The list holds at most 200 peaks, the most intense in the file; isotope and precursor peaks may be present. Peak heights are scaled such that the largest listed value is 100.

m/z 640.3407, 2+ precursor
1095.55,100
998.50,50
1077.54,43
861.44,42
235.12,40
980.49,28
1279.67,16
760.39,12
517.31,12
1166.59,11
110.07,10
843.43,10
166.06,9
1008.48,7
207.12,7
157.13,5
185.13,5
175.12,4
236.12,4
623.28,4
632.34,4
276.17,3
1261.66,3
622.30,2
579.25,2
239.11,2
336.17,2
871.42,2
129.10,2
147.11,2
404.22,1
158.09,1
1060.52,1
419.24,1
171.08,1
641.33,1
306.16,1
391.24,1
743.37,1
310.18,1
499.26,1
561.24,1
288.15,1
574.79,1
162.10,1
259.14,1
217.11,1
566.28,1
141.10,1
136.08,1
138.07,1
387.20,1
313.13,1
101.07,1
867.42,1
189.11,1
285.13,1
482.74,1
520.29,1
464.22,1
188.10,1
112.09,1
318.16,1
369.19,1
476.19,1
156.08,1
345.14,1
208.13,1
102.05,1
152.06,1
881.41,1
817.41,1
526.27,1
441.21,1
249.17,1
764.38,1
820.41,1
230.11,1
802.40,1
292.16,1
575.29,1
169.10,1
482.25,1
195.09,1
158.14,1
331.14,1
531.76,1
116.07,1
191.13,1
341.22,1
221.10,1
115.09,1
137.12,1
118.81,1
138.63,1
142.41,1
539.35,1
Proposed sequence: IAPHTQDLQTR, almost certain, 99%
Share of listed intensity explained: 89%
Protein: Apolipoprotein A-Ia (apoa1a, O42363)
Location: 227-237
Protein's organism: Danio rerio
Fragment matches: [(175.12, "y1"), (276.17, "y2"), (404.22, "y3"), (517.31, "y4"), (632.34, "y5"), (760.39, "y6"), (861.44, "y7"), (998.50, "y8"), (1095.55, "y9"), (1166.59, "y10"), (185.13, "b2"), (419.24, "b4"), (520.29, "b5"), (158.09, "y1-NH3"), (259.14, "y2-NH3"), (387.20, "y3-NH3"), (743.37, "y6-NH3"), (843.43, "y7-H2O"), (980.49, "y8-H2O"), (1077.54, "y9-H2O"), (574.79, "y10-H2O^2"), (575.29, "y10-NH3^2"), (157.13, "a2"), (391.24, "a4"), (1279.67, "prec"), (141.10, "int(AP-CO)"), (169.10, "int(AP)"), (207.12, "int(PH-CO)"), (221.10, "int(HT-H2O)"), (230.11, "int(TQ)"), (235.12, "int(PH)"), (239.11, "int(HT)"), (306.16, "int(APH)"), (336.17, "int(PHT)"), (345.14, "int(TQD)"), (464.22, "int(PHTQ)"), (579.25, "int(PHTQD)"), (101.07, "Imm-Q"), (110.07, "Imm-H"), (112.09, "Imm-R-NH3"), (158.14, "a2 iso1"), (208.13, "int(PH-CO) iso1"), (236.12, "int(PH) iso1")]

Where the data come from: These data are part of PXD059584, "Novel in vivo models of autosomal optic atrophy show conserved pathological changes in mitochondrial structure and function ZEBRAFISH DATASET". Sample species: Danio rerio. Recorded for this sample: material: larval heads. Proteins were subjected to digestion with trypsin. Analysis was carried out on Q Exactive. Fragments with a clear isotope pattern were recalculated as singly charged ions.